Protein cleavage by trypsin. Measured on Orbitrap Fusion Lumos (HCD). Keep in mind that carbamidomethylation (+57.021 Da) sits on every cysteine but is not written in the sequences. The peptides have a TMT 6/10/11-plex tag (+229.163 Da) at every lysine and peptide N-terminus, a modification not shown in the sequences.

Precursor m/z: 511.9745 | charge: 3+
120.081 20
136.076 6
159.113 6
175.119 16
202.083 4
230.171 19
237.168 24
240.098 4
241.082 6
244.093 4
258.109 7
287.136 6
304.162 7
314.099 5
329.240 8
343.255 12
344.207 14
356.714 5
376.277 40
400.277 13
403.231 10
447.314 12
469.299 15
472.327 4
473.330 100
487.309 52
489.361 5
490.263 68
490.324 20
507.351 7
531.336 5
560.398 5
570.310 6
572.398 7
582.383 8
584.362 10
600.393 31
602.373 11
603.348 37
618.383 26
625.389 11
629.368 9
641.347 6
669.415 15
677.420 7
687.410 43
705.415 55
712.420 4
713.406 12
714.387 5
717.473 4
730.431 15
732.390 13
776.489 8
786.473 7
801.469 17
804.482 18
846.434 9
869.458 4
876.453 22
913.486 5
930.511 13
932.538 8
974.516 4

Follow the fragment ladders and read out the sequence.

The precursor has m/z 511.9745 and charge 3+, which gives a neutral mass of 1532.902 Da.

The y-ion series, read from the C-terminus, with a start of 19.018 (water plus a proton):
y1 376.277: +357.259 = K(+229.16)
y2 473.330: +97.053 = P
y3 602.373: +129.043 = E
y4 730.431: +128.058 = Q
Difference between MH+ and the last y ion: 803.48 = residues not identified by this step

Starting from a proton (1.007), the b series reads from the N-terminus:
b1 343.255: +342.248 = L/I with the terminal +229.16
b2 490.324: +147.069 = F
b3 618.383: +128.059 = Q
b4 705.415: +87.032 = S
b5 804.482: +99.067 = V
b6 932.538: +128.056 = Q
Last b ion to whole peptide (MH+, less water): 583.36 = residues not identified by this step

With a calculated mass of 1532.897 Da, LFQSVQEPK is the matched peptide. Note that the steps do not separate L from I.

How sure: 0.99
Assigned peaks:
120.081	F immonium
230.171	cleaved tag
237.168	y2^2+
240.098	internal QE-H2O
258.109	internal QE
343.255	b1
356.714	y4-H2O^2+
376.277	y1
473.330	y2
490.324	b2
584.362	y3-H2O
602.373	y3
618.383	b3
677.420	a4
687.410	b4-H2O
705.415	b4
712.420	y4-H2O
713.406	y4-NH3
730.431	y4
776.489	a5
786.473	b5-H2O
804.482	b5
932.538	b6
Probable second peptide in the scan: VASLSNELSVER [z=3] - y1 175.119, y2 304.162, b2 400.277, y3 403.231, b3 487.309, y4 490.263, b4 600.393, y5 603.348, y6 732.390, b6 801.469, y7 846.434, b7 930.511